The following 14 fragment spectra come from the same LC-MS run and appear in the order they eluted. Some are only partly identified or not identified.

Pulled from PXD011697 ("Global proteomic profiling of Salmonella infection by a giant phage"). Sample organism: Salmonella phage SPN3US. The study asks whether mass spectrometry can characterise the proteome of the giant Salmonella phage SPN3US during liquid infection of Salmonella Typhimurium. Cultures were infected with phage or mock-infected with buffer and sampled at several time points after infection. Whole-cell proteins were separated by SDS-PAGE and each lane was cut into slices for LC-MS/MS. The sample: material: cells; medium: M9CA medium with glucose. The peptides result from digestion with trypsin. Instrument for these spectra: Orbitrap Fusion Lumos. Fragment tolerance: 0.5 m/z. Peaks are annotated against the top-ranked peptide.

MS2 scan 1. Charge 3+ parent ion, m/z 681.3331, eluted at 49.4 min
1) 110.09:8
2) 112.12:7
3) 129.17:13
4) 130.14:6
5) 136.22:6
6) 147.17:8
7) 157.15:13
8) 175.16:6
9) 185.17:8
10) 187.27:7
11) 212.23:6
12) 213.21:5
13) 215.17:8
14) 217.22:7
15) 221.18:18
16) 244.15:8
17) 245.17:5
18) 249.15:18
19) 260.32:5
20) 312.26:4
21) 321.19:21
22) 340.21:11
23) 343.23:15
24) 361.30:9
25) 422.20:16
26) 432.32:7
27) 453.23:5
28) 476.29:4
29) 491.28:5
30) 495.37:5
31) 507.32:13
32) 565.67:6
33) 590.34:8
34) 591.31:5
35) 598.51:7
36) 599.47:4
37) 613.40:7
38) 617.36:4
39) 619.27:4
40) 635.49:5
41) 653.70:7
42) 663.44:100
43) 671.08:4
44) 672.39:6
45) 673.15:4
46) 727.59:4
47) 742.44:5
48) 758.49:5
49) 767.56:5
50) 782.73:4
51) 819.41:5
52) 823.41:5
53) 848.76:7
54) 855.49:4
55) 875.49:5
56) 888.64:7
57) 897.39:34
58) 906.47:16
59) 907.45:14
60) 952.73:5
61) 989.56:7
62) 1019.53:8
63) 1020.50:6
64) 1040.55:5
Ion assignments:
- 147.17: y1
- 260.32: y2
- 361.30: y3
- 476.29: y4
- 613.40: y5
- 742.44: y6
- 855.49: y7
- 1040.55: y9
- 671.08: y11^2
- 727.59: y12^2
- 897.39: y15^2
- 249.15: b2
- 129.17: y1-H2O
- 343.23: y3-H2O
- 221.18: a2
- 110.09: imm H
- 136.22: imm Y
Match: M(+15.99)TPNQLHYNALEHDTLK with an M+1 precursor
Confidence: 0.98
Mods: oxidation on M1; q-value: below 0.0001; Order not shown by the fragments: M1-T2, P3-Q5, H7-Y8, N9-A10

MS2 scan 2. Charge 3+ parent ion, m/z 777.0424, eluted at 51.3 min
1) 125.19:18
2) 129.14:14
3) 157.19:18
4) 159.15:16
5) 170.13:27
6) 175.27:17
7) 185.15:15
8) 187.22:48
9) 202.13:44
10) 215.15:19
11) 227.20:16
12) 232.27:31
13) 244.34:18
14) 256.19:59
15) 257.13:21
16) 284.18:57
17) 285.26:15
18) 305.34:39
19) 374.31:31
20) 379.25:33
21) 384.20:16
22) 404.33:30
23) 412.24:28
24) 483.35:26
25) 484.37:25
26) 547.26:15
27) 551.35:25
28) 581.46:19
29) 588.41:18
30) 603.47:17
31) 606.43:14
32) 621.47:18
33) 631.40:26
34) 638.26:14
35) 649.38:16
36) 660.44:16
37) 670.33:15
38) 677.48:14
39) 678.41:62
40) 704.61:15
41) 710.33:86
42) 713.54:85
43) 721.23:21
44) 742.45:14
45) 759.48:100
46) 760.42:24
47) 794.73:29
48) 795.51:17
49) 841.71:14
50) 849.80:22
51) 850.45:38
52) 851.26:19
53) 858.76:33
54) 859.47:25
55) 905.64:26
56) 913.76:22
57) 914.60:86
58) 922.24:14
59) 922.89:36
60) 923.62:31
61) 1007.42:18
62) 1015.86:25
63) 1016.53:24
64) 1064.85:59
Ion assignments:
- 588.41: y5
- 621.47: y11^2
- 858.76: y15^2
- 922.89: y16^2
- 1015.86: y17^2
- 1064.85: y18^2
- 710.33: y18^3
- 202.13: b2
- 581.46: b15^3
- 129.14: y1-H2O
- 185.15: b2-NH3
- 721.23: b12^2 or y13^2
- 159.15: imm W
Match: SNPWQQFAETHN(+0.98)KGDRVEGK
Confidence: 0.50
Not ruled out: SNPWQQFAETHNKGDRVEGK with an M+1 precursor (confidence 0.35)
The 1 Da shift has two readings: isotope or deamidation.

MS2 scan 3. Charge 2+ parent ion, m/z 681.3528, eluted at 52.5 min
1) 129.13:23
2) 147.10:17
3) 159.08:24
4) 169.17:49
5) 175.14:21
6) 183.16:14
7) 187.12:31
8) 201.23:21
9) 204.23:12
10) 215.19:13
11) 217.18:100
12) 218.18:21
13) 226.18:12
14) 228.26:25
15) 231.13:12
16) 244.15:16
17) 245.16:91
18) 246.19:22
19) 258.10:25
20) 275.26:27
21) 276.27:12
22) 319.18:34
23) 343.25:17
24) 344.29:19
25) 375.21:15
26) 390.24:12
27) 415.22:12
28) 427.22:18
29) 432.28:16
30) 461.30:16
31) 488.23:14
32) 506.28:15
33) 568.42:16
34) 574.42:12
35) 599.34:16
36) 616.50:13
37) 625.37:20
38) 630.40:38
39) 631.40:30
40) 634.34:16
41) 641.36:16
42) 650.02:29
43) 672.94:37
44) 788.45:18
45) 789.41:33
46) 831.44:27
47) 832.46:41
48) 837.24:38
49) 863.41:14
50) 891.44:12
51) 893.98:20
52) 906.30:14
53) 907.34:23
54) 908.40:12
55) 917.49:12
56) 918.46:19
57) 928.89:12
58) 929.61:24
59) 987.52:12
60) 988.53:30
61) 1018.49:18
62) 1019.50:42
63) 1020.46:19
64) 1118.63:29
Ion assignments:
- 147.10: y1
- 204.23: y2
- 319.18: y3
- 432.28: y4
- 630.40: y6
- 788.45: y8
- 917.49: y9
- 1018.49: y10
- 245.16: b2
- 344.29: b3
- 574.42: b5
- 129.13: y1-H2O
- 187.12: y2-NH3
- 415.22: y4-NH3
- 427.22: b4-H2O
- 217.18: a2
Match: LMVTEGTPTIN(+0.98)GK
Confidence: 0.98
Mods: deamidation on N11; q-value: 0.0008; Order not shown by the fragments: L1-M2, G6-T7, P8-T9

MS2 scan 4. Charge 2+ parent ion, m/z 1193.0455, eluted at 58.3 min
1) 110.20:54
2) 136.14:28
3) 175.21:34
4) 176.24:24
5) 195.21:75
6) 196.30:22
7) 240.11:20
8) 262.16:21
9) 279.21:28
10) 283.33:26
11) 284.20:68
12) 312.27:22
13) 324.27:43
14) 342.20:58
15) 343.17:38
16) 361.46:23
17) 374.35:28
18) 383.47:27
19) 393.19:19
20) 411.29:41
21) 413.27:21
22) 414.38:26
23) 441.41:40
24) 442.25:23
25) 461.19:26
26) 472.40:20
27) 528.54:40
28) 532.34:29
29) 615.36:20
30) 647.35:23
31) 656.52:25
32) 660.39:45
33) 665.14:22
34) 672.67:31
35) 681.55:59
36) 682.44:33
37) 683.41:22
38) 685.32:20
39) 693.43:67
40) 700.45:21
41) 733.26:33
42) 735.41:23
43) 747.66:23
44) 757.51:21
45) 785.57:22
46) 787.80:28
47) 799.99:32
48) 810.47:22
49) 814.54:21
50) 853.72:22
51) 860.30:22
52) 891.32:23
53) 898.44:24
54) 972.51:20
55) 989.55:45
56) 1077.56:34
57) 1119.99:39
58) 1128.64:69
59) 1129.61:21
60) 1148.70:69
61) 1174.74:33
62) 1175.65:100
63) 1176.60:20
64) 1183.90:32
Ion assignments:
- 262.16: y2
- 693.43: y5
- 799.99: y13^2
- 195.21: b2
- 342.20: b3
- 441.41: b4
- 528.54: b5
- 615.36: b6
- 672.67: b7
- 785.57: b8
- 898.44: b9
- 324.27: b3-H2O
- 413.27: a4
- 757.51: a8
Match: HGFVSSGLLSNNSQFDC(+57.02)RDDK with an M+2 precursor
Confidence: 0.98
Mods: carbamidomethylation on C17; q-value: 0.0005; Order not shown by the fragments: H1-G2, S10-D16, C17-D19, D20-K21

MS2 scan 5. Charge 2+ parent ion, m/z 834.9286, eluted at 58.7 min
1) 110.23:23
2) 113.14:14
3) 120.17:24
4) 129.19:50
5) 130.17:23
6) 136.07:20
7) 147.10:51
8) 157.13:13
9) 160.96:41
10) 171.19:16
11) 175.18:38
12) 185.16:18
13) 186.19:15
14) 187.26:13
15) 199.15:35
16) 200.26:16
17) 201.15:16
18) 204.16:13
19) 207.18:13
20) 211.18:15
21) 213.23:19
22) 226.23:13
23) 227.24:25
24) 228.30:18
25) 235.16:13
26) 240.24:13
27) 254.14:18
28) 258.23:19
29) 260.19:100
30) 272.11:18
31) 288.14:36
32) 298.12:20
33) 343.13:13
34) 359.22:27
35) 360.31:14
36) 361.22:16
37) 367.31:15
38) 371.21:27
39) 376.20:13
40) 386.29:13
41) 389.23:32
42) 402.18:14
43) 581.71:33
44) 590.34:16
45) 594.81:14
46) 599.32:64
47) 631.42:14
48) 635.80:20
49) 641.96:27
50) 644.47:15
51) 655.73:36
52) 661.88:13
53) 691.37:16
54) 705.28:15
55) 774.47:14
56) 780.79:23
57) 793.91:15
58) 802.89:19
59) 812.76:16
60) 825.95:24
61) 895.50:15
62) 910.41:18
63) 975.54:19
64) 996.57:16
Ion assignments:
- 147.10: y1
- 260.19: y2
- 359.22: y3
- 644.47: y6
- 895.50: y8
- 996.57: y9
- 691.37: y12^2
- 288.14: b2
- 389.23: b3
- 774.47: b6
- 599.32: b10^2
- 655.73: b11^2
- 129.19: y1-H2O
- 371.21: b3-H2O
- 160.96: a1
- 361.22: a3
- 825.95: precursor-H2O^2
- 120.17: imm F
Match: (+57.02)-MVTFHTNHGDIVIK
Confidence: 0.40
Not ruled out: M(+57.02)VTFHTNHGDIVIK (confidence 0.25)
Same sequence; the site is what is uncertain.

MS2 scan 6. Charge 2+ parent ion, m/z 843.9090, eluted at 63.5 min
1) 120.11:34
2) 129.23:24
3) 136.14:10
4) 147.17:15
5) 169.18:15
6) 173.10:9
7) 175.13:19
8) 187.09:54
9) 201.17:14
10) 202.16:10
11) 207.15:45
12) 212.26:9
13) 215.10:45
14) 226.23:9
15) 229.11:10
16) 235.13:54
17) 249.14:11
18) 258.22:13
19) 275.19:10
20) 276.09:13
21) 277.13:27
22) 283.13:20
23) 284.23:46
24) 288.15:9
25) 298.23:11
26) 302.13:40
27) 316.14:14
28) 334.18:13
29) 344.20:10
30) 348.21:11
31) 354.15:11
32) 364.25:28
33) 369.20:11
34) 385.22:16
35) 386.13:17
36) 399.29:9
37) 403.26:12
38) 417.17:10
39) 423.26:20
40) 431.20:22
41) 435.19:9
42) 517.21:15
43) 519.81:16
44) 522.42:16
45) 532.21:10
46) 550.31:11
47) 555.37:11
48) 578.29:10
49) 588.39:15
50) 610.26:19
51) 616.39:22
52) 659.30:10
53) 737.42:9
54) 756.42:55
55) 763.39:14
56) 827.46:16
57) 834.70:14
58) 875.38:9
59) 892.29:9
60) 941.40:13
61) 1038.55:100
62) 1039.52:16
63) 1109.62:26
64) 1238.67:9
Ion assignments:
- 147.17: y1
- 276.09: y2
- 423.26: y3
- 522.42: y4
- 659.30: y5
- 756.42: y6
- 827.46: y7
- 941.40: y8
- 1038.55: y9
- 519.81: y9^2
- 1109.62: y10
- 555.37: y10^2
- 1238.67: y11
- 215.10: b2
- 302.13: b3
- 578.29: b5
- 258.22: y2-H2O
- 284.23: b3-H2O
- 431.20: b4-H2O
- 187.09: a2
- 550.31: a5
- 120.11: imm F
- 1039.52: y9+i
Match: DVSFEAPNAPHVFQ(+0.98)K
Confidence: 0.98
Mods: deamidation on Q14; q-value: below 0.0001; Order not shown by the fragments: D1-V2

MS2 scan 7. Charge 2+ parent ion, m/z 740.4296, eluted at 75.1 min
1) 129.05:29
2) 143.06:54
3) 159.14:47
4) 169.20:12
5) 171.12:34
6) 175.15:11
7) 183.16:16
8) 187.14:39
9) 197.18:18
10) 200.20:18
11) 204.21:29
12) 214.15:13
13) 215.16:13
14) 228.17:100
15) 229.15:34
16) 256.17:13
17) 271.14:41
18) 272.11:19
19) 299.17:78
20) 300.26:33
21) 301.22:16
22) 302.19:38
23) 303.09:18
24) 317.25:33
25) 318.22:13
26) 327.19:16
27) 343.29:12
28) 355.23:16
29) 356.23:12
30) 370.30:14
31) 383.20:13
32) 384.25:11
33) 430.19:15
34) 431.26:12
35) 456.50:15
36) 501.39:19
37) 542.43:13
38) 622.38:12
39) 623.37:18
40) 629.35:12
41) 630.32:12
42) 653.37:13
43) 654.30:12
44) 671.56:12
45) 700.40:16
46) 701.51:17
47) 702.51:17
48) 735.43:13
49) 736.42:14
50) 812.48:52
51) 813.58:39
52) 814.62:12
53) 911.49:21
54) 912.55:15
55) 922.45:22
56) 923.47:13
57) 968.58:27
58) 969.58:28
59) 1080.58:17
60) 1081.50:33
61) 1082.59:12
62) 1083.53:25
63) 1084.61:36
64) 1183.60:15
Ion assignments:
- 204.21: y2
- 317.25: y3
- 430.19: y4
- 501.39: y5
- 701.51: y7
- 911.49: y9
- 456.50: y9^2
- 968.58: y10
- 171.12: b2
- 228.17: b3
- 299.17: b4
- 129.05: y1-H2O
- 187.14: y2-NH3
- 143.06: a2
- 200.20: a3
- 271.14: a4
- 370.30: a5
- 912.55: y9+i
Match: AVGAVNGPIAQ(+0.98)AILGK
Confidence: 0.85
Not ruled out: AVGAVN(+0.98)GPIAQAILGK (confidence 0.05)
Same sequence; the site is what is uncertain.
Mods: deamidation on Q11; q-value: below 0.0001; Order not shown by the fragments: A1-V2, V5-N6, P8-I9, A10-Q11, G15-K16

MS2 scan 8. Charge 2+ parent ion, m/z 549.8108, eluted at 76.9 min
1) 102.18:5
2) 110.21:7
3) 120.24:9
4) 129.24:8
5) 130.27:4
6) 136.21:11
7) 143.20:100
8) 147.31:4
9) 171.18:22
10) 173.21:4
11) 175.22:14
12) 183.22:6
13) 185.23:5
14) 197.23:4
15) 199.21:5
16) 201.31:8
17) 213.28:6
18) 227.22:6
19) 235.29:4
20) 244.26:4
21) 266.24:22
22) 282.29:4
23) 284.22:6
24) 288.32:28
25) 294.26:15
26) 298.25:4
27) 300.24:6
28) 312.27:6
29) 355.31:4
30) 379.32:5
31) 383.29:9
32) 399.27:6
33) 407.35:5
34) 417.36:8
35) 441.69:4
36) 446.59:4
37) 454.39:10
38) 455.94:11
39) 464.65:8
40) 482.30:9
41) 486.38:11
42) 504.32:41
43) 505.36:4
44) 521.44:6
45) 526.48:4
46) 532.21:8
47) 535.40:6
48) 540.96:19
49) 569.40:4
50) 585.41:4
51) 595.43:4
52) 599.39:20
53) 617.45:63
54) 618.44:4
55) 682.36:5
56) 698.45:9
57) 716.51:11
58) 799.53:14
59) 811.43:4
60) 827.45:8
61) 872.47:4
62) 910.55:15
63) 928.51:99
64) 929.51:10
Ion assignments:
- 175.22: y1
- 288.32: y2
- 417.36: y3
- 504.32: y4
- 617.45: y5
- 716.51: y6
- 799.53: y7
- 928.51: y8
- 521.44: y9^2
- 171.18: b2
- 300.24: b3
- 383.29: b4
- 482.30: b5
- 595.43: b6
- 682.36: b7
- 811.43: b8
- 399.27: y3-H2O
- 486.38: y4-H2O
- 599.39: y5-H2O
- 698.45: y6-H2O
- 910.55: y8-H2O
- 455.94: y8-H2O^2
- 282.29: b3-H2O
- 143.20: a2
- 355.31: a4
- 540.96: precursor-H2O^2
- 505.36: y4+i
- 618.44: y5+i
- 929.51: y8+i
Match: GIET(-18.01)VLSELR
Confidence: 0.85
Mods: dehydration on T4; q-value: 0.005; Order not shown by the fragments: none

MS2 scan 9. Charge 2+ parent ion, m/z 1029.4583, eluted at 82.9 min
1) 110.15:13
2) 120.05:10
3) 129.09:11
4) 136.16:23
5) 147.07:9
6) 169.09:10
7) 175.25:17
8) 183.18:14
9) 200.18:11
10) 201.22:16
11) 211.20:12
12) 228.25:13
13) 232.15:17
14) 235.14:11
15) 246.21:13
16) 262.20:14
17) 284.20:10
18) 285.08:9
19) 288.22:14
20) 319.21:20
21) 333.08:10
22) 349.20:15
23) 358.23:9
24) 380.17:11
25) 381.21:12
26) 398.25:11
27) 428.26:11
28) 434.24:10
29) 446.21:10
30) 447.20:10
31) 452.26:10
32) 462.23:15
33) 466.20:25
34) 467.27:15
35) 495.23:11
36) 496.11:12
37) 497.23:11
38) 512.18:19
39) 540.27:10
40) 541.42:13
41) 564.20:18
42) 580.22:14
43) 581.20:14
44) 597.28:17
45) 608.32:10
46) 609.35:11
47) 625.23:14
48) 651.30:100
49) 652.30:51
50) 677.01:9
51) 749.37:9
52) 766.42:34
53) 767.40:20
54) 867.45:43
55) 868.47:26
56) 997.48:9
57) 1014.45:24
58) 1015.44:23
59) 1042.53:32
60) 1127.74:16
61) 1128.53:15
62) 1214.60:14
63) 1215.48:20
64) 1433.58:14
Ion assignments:
- 175.25: y1
- 232.15: y2
- 319.21: y3
- 466.20: y4
- 651.30: y6
- 766.42: y7
- 867.45: y8
- 1014.45: y9
- 564.20: y10^2
- 1214.60: y11
- 398.25: b3
- 512.18: b4
- 625.23: b5
- 749.37: y7-NH3
- 997.48: y9-NH3
- 380.17: b3-H2O
- 495.23: b4-NH3
- 597.28: a5
- 120.05: imm F
- 652.30: y6+i
- 767.40: y7+i
- 868.47: y8+i
Match: YSM(+15.99)NISMSLFTN(+0.98)GQFSGR with an M+1 precursor
Confidence: 0.85
Mods: oxidation on M3 and deamidation on N12; Order not shown by the fragments: Y1-M3, S6-M7, G13-Q14

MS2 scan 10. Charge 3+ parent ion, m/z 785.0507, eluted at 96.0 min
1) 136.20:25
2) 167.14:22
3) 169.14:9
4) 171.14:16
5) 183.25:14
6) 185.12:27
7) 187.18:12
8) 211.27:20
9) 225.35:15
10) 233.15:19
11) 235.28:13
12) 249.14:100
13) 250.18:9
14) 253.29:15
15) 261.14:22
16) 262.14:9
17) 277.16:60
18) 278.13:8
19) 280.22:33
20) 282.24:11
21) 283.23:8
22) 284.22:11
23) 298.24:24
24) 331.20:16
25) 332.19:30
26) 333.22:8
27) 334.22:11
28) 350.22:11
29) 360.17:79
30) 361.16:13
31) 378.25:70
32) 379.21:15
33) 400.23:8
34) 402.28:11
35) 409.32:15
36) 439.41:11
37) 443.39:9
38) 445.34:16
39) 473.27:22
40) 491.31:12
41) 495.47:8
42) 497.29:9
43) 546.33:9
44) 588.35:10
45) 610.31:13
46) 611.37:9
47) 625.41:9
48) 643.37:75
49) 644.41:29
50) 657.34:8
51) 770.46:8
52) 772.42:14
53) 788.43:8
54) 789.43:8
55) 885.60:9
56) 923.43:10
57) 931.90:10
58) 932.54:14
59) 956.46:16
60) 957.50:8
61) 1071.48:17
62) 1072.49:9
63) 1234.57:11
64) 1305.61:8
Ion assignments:
- 409.32: y3
- 546.33: y4
- 643.37: y5
- 772.42: y6
- 956.46: y8
- 1071.48: y9
- 1234.57: y10
- 1305.61: y11
- 931.90: y16^2
- 277.16: b2
- 378.25: b3
- 491.31: b4
- 588.35: b5
- 788.43: b7
- 625.41: y5-H2O
- 360.17: b3-H2O
- 473.27: b4-H2O
- 657.34: b6-H2O
- 770.46: b7-H2O
- 249.14: a2
- 350.22: a3
- 443.39: y7^2 or b8^2
- 885.60: b8 or y7
- 136.20: imm Y
- 361.16: b3-H2O+i
- 379.21: b3+i
- 644.41: y5+i
- 957.50: y8+i
- 1072.49: y9+i
Match: (+26.02)-SYTLPSLPYAYDALEPHFDK
Confidence: 0.90
Mods: an acetaldehyde adduct on the N-terminus; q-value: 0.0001; Order not shown by the fragments: S1-Y2, S6-L7, P8-Y9, A13-L14, F18-K20

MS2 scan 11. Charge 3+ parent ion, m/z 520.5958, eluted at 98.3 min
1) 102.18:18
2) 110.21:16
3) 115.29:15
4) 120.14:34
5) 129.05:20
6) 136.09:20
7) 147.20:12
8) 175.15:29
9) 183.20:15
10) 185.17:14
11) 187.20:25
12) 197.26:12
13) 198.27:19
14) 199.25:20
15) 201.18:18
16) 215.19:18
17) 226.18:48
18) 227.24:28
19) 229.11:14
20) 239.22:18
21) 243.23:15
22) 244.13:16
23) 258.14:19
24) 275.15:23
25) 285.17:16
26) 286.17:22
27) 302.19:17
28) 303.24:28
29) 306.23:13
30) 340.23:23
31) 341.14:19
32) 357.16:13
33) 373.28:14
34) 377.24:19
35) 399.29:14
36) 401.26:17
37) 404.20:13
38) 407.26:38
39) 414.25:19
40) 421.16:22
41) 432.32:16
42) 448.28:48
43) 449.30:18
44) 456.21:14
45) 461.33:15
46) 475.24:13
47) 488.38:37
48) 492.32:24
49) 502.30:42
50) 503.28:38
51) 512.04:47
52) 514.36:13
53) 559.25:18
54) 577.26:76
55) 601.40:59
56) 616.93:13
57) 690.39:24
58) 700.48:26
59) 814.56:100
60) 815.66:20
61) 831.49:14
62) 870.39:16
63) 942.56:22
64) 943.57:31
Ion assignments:
- 175.15: y1
- 306.23: y2
- 377.24: y3
- 448.28: y4
- 577.26: y5
- 690.39: y6
- 286.17: b3
- 399.29: b4
- 514.36: b5
- 870.39: b8
- 492.32: b9^2
- 559.25: y5-H2O
- 258.14: a3
- 449.30: y4+i
Match: N(+0.98)GIIDLNELEAAMR
Confidence: 0.95
Mods: deamidation on N1; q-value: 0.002; Order not shown by the fragments: N1-I3, L6-E8

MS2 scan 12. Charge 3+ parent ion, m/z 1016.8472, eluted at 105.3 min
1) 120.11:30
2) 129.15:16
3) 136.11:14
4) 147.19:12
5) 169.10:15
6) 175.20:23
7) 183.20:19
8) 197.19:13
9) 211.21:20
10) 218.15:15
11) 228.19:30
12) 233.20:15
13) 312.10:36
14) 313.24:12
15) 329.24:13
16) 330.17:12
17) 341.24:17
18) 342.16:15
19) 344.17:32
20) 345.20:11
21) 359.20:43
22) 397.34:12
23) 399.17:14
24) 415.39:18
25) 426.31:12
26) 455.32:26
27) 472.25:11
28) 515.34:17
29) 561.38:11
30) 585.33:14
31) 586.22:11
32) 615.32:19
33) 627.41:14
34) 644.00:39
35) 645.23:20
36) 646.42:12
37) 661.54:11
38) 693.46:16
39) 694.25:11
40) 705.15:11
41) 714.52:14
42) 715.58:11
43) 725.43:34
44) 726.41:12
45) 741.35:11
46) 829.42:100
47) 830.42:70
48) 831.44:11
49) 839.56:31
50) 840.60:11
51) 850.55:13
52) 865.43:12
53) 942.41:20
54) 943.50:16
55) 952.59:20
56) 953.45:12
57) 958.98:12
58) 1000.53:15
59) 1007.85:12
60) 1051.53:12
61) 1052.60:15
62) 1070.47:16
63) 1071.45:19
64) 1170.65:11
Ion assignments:
- 175.20: y1
- 829.42: y8
- 942.41: y9
- 1070.47: y10
- 585.33: y11^2
- 211.21: b2
- 644.00: b12^2
- 627.41: b6-H2O
- 183.20: a2
- 120.11: imm F
Match: LPSSFLPDEDQGVFLTMVQLPAGATQER with an M+2 precursor
Confidence: 0.90
Mods: none; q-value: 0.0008; Order not shown by the fragments: L1-P2, S3-G12, V13-M17, P21-E27

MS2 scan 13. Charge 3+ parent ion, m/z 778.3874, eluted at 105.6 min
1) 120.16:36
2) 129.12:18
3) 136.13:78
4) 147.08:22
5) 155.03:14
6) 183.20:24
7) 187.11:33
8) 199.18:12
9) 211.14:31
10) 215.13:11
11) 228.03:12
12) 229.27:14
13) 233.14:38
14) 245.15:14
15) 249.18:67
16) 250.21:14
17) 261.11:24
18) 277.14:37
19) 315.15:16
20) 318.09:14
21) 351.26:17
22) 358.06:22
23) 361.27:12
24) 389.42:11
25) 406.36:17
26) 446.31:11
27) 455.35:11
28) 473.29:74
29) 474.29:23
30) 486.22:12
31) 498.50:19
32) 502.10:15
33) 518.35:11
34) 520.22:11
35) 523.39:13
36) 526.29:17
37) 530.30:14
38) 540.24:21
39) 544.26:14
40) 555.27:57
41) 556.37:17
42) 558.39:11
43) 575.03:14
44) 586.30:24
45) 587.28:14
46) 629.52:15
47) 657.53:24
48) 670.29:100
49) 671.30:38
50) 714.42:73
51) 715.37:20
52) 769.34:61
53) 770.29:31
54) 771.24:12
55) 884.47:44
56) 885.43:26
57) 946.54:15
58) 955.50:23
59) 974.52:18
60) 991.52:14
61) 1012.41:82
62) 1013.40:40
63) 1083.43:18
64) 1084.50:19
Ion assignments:
- 147.08: y1
- 351.26: y3
- 555.27: y5
- 670.29: y6
- 769.34: y7
- 884.47: y8
- 955.50: y9
- 1012.41: y10
- 1083.43: y11
- 277.14: b2
- 129.12: y1-H2O
- 249.18: a2
- 120.16: imm F
- 136.13: imm Y
- 556.37: y5+i
- 671.30: y6+i
- 770.29: y7+i
- 885.43: y8+i
- 1013.40: y10+i
Match: LYPLFDIAGPYAGADVN(+0.98)GFGFK
Confidence: 0.98
Mods: deamidation on N17; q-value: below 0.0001; Order not shown by the fragments: L1-Y2, P3-Y11, G18-F19, G20-F21

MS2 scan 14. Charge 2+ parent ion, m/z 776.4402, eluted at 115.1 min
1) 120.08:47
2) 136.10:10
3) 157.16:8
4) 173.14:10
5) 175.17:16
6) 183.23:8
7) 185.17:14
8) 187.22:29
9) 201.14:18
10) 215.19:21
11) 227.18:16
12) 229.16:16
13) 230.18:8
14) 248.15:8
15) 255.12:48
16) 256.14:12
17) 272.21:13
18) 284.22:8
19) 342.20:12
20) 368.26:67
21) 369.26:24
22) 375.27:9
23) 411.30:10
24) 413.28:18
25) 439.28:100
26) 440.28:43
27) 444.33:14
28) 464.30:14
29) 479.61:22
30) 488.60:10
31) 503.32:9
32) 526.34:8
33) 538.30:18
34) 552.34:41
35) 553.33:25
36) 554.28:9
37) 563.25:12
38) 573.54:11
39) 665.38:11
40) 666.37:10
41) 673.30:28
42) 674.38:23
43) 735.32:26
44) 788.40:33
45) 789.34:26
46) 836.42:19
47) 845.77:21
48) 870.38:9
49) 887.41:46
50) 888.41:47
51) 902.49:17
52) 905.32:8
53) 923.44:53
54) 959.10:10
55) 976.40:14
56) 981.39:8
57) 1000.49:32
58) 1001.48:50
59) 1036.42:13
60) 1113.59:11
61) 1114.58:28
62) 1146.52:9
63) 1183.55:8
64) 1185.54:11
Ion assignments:
- 175.17: y1
- 375.27: y3
- 503.32: y4
- 673.30: y6
- 788.40: y7
- 887.41: y8
- 444.33: y8^2
- 1000.49: y9
- 1113.59: y10
- 255.12: b2
- 368.26: b3
- 439.28: b4
- 552.34: b5
- 665.38: b6
- 157.16: y1-H2O
- 870.38: y8-NH3
- 227.18: a2
- 411.30: a4
- 369.26: b3+i
Match: (+26.02)-LDLALLVDGLQAER
Confidence: 0.90
Mods: an acetaldehyde adduct on the N-terminus; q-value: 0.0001; Order not shown by the fragments: L1-D2, G9-L10, A12-E13